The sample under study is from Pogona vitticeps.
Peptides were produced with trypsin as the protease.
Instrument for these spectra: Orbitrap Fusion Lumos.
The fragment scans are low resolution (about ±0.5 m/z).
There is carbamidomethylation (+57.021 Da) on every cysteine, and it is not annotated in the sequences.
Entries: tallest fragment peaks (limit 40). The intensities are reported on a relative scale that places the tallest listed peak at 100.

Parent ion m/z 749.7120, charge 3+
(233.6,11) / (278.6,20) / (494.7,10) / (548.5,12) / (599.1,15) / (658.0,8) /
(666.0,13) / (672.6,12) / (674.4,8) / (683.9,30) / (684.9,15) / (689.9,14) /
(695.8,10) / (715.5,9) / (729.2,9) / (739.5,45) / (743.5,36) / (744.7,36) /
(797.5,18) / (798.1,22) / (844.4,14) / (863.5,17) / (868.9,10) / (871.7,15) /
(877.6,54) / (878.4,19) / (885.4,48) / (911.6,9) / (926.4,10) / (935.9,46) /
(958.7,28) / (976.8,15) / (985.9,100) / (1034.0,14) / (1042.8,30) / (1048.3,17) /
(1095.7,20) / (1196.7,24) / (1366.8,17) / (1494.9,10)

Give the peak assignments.
672.6: y6+, 743.5: y7+ +A, 871.7: y8+ +K, 958.7: y9+ +S, 1095.7: y10+ +H, 548.5: y10++, 1196.7: y11+ +T, 599.1: y11++, 1366.8: y13+ +GL, 683.9: y13++, 1494.9: y14+ +Q, 797.5: y15++ +V, 877.6: y16++ +C, 985.9: y18++ +TD, 1042.8: y19++ +N, 695.8: y19+++, 863.5: b7-H2O+, 935.9: b17-H2O++

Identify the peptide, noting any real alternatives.
YNTDCVQGLTHSKAAEILAR
Posterior probability: 99%